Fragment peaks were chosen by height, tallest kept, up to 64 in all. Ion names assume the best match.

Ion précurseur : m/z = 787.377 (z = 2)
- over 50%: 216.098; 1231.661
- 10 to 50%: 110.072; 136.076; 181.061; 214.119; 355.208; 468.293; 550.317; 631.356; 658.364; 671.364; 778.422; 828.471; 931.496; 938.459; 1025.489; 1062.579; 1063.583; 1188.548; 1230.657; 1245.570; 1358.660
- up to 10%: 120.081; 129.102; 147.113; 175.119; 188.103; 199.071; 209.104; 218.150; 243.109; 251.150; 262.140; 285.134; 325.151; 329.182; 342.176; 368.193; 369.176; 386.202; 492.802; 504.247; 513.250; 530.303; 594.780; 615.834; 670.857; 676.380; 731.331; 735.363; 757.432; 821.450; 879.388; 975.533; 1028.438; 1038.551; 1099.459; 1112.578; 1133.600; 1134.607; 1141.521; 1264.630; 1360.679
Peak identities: 216.10 [b2], 1245.57 [y10], 1025.49 [y8], 355.21 [y3], 1358.66 [y11], 136.08 [immonium Y], 938.46 [y7], 1188.55 [y9], 468.29 [y4], 631.36 [y5], 110.07 [immonium H], 778.42 [y6], 329.18 [b3], 218.15 [y2], 199.07 [b2-NH3], 147.11 [y1], 386.20 [b4], 209.10 [int(HA)], 369.18 [b4-NH3], 129.10 [y1-H2O], 251.15 [int(IH)], 368.19 [b4-H2O], 513.25 [y8++], 188.10 [a2], 594.78 [y9++], 504.25 [y8-H2O++], 120.08 [immonium F]
Possible peptides:
* SQLGYSC[+57.0215]FYIHAK, probability 99%
Modified residues: carbamidomethylation on C7
Elemental formula: C72H104N18O20S
Monoisotopic mass: 1572.7395 Da
Intensity explained: 55%
Bond coverage: 11 of 12
Stretches of unproven order: S1-Q2

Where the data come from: The origin of the sample is Homo sapiens. MS2 fragmentation method: HCD.